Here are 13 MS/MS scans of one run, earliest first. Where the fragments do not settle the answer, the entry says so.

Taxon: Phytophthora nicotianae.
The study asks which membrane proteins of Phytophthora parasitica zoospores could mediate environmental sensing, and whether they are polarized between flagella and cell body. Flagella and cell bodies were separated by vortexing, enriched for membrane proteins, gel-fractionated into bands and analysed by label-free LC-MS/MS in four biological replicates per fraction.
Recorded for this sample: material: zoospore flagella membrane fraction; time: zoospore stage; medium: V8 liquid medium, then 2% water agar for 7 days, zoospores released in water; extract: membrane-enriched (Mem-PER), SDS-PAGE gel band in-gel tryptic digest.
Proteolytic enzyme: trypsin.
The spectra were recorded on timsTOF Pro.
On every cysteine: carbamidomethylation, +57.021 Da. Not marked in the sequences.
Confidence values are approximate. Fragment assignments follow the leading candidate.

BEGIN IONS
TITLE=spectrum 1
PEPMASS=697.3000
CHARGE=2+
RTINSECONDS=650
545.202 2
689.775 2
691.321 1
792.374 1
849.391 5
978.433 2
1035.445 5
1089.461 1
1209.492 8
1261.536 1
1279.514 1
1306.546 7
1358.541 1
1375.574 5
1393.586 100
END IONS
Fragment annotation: nothing assigned
Possible identities: no reliable match

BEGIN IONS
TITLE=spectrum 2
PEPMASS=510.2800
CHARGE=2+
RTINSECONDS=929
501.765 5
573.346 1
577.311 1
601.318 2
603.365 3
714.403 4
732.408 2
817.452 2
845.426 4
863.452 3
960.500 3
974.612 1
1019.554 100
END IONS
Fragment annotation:
501.765: prec-17^2+
601.318: b5
603.365: y5
714.403: b6
732.408: y6
845.426: b7
863.452: y7
1019.554: prec
Possible identities:
1. RMEALIMR [near certain, 98%]

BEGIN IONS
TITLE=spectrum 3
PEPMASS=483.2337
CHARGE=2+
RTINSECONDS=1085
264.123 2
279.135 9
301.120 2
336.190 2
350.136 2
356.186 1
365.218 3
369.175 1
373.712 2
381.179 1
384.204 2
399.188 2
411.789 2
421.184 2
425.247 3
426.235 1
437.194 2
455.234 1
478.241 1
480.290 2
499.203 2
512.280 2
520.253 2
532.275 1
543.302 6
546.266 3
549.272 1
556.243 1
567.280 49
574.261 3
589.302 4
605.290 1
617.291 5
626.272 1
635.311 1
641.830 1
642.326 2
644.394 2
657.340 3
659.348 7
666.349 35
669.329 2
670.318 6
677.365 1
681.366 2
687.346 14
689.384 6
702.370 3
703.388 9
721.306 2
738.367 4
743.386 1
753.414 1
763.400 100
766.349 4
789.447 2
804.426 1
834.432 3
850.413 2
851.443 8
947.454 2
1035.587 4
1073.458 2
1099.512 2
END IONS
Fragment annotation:
350.136: int. SDF
365.218: y3
381.179: b4-18
399.188: b4
549.272: y5-18
567.280: y5
617.291: int. PVSDFA
666.349: y6
763.400: y7
Possible identities:
1. DSPVSDFAK [likely, 65%]

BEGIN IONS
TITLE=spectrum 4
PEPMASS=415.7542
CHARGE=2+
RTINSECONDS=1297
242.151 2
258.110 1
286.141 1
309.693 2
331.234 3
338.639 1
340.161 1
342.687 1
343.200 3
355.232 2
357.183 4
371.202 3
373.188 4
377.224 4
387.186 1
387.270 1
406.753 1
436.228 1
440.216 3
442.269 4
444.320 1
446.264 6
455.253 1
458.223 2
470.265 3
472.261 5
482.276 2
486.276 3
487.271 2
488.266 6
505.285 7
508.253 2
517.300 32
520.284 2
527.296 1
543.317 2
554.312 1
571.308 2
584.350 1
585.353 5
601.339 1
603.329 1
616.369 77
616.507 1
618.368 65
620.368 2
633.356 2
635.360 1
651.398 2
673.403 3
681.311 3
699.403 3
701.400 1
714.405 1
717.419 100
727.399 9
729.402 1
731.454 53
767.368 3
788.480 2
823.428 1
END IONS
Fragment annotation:
258.110: int. ADA
286.141: int. VAD
331.234: y3
387.186: int. TVAD
406.753: prec-18^2+
446.264: y4
517.300: y5
543.317: a6
571.308: b6
616.369: y6
699.403: y7-18
717.419: y7
Possible identities:
1. LTVADALK [very likely, 95%]

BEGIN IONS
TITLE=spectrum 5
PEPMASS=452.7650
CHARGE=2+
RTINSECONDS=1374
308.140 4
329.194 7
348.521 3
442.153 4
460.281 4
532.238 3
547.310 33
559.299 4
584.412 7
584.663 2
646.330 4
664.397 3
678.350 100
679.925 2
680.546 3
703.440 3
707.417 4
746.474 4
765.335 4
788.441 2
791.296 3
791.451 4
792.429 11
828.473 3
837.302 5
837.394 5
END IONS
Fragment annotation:
460.281: y4
547.310: y5
678.350: y6
Possible identities:
1. LLMSIEAK [toss-up, 60%]

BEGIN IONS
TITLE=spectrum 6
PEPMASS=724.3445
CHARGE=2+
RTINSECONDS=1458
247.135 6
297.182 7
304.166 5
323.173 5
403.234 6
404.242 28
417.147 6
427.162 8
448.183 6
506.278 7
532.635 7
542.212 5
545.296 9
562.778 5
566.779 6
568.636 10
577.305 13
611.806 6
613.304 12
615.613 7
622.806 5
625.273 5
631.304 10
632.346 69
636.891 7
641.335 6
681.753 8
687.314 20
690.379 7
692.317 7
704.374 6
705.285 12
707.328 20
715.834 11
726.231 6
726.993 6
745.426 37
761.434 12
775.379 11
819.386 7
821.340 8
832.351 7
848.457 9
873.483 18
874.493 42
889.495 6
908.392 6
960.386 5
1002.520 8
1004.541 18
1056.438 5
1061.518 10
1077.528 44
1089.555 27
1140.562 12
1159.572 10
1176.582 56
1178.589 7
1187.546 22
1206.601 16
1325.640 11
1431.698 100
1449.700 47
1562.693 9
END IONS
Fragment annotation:
577.305: y5
690.379: y6
715.834: prec-17^2+
761.434: y7
848.457: y8
1056.438: b10-17
1077.528: y10
Possible identities:
1. NQQNDSALAMLDK [likely, 80%]

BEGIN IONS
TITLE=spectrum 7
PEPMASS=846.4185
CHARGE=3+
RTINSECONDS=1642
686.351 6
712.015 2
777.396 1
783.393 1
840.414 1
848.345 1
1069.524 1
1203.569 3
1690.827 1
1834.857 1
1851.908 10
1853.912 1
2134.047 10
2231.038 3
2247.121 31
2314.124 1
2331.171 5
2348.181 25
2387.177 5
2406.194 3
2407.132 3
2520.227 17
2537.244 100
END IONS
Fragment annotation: nothing assigned
Possible identities: unassigned

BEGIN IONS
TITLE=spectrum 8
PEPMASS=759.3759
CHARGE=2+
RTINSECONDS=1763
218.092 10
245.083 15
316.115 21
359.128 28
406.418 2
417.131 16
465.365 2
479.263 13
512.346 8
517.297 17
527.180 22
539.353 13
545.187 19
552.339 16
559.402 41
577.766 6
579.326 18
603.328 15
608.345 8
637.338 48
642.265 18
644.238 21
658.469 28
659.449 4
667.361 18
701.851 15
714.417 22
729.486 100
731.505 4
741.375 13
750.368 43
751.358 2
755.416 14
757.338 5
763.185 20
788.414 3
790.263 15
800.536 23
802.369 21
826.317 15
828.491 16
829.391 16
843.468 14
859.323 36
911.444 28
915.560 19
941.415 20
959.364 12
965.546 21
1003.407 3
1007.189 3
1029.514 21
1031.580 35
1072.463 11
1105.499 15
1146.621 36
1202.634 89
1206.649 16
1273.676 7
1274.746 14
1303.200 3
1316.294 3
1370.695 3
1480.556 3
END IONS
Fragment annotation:
245.083: b2
316.115: b3
417.131: int. DDDA
637.338: y13^2+
701.851: y14^2+
729.486: y7
750.368: prec-18^2+
800.536: y8
915.560: y9
959.364: b10
1072.463: b11
1202.634: y12
1273.676: y13
Possible identities:
1. DEAGDDDAAVLTVVK [very likely, 90%]

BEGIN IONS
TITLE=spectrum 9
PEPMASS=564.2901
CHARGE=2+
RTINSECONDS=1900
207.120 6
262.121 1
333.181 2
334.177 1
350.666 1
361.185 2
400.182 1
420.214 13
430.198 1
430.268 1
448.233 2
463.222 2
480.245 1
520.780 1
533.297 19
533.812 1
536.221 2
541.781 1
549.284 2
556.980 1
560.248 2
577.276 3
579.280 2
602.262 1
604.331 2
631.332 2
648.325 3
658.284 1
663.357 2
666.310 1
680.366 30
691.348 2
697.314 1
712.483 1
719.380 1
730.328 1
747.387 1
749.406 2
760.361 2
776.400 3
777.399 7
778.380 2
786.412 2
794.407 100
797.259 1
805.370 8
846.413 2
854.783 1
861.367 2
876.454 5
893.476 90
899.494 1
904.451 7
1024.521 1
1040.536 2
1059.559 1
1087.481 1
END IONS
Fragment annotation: nothing assigned
Possible identities: unknown

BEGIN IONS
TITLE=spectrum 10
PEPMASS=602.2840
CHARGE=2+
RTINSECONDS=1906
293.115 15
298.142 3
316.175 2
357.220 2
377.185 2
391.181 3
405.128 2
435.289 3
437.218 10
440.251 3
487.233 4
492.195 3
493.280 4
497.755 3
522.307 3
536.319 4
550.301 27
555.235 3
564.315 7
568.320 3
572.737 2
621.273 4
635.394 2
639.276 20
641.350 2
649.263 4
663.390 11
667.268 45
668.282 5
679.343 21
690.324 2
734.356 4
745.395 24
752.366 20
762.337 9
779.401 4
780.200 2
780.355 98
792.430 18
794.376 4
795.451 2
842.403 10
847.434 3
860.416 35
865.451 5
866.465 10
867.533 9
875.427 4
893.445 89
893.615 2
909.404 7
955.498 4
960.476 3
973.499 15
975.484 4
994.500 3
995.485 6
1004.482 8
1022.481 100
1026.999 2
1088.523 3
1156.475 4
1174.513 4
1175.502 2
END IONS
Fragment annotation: nothing assigned
Possible identities: none found

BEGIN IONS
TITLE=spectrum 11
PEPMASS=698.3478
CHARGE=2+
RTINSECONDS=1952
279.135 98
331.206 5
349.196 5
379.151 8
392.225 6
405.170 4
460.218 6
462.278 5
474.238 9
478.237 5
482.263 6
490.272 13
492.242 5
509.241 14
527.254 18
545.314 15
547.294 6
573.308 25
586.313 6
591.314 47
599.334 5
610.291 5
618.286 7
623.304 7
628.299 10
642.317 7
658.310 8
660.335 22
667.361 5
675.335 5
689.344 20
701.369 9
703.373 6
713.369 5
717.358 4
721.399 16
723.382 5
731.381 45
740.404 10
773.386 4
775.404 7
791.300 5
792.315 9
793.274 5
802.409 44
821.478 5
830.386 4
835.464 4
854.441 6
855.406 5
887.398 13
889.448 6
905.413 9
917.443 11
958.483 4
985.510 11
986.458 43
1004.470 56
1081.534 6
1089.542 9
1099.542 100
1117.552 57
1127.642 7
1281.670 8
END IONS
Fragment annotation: nothing assigned
Possible identities: no confident match

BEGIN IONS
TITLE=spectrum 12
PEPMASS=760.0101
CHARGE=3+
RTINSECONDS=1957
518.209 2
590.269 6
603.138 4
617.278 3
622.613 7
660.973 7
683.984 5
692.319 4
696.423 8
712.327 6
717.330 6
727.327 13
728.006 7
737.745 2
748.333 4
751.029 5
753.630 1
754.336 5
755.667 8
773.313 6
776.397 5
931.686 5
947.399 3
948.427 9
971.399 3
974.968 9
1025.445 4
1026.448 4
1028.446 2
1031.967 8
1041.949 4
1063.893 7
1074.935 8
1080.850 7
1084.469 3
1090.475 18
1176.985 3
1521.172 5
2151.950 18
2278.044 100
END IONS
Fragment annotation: nothing assigned
Possible identities: unidentified

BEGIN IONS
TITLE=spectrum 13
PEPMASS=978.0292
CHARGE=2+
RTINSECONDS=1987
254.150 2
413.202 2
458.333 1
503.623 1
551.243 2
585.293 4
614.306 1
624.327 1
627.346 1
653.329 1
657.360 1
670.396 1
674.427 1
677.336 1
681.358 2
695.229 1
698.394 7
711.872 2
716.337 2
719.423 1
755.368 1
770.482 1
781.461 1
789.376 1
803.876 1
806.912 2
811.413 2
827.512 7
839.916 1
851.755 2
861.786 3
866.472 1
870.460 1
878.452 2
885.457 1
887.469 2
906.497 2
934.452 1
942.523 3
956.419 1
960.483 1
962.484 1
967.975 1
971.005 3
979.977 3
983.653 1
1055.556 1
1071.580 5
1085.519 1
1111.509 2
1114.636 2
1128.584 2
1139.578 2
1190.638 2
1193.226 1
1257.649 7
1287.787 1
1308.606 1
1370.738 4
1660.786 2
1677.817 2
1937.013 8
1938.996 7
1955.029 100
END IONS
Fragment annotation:
254.150: b3-18
458.333: y4
585.293: b6
681.358: b7-17
698.394: b7
770.482: y7
806.912: y14^2+
827.512: y8
942.523: y9
1071.580: y10
1111.509: b10-17
1257.649: y11
1370.738: y12
1677.817: b16-18
1955.029: prec
Possible identities:
1. LSAANQIWEDGPTNVVLK [very likely, 90%]